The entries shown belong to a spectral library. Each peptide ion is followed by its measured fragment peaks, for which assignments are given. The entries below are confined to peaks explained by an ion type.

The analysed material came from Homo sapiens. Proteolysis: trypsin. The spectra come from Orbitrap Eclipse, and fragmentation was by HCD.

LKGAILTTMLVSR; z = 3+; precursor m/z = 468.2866
175.119	29	y_1
242.149	24	int. GAI
262.150	22	y_2
361.220	54	y_3
370.243	21	b_4
474.300	100	y_4
483.323	35	b_5
596.412	23	b_6
605.348	52	y_5
706.389	52	y_6
Conf.: 0.99